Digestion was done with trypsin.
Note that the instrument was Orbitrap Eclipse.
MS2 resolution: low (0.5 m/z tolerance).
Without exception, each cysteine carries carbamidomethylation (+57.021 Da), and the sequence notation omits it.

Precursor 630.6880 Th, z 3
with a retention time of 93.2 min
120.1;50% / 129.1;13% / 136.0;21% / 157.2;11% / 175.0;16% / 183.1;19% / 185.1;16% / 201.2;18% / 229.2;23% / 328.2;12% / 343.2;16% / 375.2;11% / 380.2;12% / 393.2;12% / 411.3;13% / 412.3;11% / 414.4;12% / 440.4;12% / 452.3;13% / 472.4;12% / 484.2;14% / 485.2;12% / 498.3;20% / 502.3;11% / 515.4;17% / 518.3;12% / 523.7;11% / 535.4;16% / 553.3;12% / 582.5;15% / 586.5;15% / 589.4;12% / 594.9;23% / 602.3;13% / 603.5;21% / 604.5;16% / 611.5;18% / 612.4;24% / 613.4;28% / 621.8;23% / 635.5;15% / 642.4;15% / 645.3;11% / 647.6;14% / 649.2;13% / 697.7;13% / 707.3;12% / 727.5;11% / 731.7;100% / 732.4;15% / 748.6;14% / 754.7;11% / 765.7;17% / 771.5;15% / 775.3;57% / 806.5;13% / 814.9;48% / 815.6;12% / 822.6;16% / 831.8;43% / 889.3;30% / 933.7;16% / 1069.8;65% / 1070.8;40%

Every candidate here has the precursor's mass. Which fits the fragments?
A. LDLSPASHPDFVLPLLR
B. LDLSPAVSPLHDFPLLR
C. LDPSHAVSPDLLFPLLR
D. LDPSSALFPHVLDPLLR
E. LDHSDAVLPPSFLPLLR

Answer: A (LDLSPASHPDFVLPLLR).

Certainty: 0.99
Identified fragments: 731.7: y13++, 1069.8: y9+, 775.3: y14++, 120.1: immonium F, 831.8: y15++, 1070.8: y9+ iso1, 889.3: y16++, 229.2: b2+, 498.3: y4+, 201.2: a2+ or y3++, 611.5: y5+, 175.0: y1+, 535.4: y9++, 647.6: y11++, 411.3: b8++ or b4-H2O+, 157.2: y1-H2O+